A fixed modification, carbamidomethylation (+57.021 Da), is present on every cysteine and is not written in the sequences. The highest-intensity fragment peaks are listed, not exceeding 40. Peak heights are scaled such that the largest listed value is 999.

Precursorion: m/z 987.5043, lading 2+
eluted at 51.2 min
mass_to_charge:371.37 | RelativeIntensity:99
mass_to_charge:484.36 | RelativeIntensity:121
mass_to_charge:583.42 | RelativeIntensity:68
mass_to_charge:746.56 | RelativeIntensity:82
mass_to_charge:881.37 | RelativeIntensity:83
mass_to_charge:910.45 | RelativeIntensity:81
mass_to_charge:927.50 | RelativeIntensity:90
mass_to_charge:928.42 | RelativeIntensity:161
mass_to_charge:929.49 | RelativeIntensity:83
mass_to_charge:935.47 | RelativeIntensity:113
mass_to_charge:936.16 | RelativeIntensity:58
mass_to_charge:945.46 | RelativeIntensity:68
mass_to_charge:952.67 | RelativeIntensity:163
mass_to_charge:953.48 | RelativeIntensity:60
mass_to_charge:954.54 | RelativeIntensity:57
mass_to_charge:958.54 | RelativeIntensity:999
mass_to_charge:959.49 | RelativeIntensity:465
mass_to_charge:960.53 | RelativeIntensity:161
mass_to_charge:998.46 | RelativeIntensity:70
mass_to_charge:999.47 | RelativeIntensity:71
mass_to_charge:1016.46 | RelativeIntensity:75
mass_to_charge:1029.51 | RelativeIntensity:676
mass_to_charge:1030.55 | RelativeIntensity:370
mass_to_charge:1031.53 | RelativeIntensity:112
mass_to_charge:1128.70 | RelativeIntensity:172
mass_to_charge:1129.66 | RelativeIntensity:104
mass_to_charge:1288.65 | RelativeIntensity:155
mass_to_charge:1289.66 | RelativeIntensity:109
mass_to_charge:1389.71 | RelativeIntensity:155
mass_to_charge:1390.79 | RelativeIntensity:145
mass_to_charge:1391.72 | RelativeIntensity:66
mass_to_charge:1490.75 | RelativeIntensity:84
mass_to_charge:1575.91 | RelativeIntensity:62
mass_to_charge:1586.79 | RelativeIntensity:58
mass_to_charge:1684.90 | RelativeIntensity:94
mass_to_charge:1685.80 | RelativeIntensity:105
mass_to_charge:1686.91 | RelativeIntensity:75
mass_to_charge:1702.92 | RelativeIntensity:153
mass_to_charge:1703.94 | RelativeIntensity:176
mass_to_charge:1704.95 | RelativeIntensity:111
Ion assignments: 371.37 -> y3 +VPR; 484.36 -> y4 +L; 583.42 -> y5 +V; 746.56 -> y6 +Y; 958.54 -> y8 +PD; 1029.51 -> y9 +A; 1128.70 -> y10 +V; 1288.65 -> y11 +C; 1389.71 -> y12 +T; 945.46 -> b9; 1016.46 -> b10 +A; 1490.75 -> b14; 1702.92 -> b16 +LV; 927.50 -> b9-H2O; 928.42 -> b9-NH3; 998.46 -> b10-H2O; 999.47 -> b10-NH3; 1586.79 -> b15-NH3; 1684.90 -> b16-H2O; 1575.91 -> a15; 929.49 -> b9-NH3 M+1; 959.49 -> y8 M+1; 1030.55 -> y9 M+1; 1129.66 -> y10 M+1; 1289.66 -> y11 M+1; 1390.79 -> y12 M+1; 1685.80 -> b16-H2O M+1; 1703.94 -> b16 M+1
Potential peptides:
1. TLNAGQTCVAPDYVLVPR 99%
Mods: only the fixed ones | Formula: C86H140N24O27S | Calculated monoisotopic mass: 1973.0040 Da | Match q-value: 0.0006 | Species: Pseudomonas putida | Measured neutral mass: 1972.994 Da

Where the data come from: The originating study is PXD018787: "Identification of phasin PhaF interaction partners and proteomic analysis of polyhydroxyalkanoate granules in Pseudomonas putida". Biological source: Pseudomonas putida KT2440. Conditions of this sample: strain: KT2440; material: PHA granules; medium: M63 nitrogen-limited minimal medium with 15 mM sodium octanoate; time: 24 hours; extract: sucrose gradient granule isolation. Digestion enzyme: trypsin. Recorded with CID fragmentation (instrument: LTQ Orbitrap Velos). Fragment masses are of low resolution, good to about 0.5 m/z.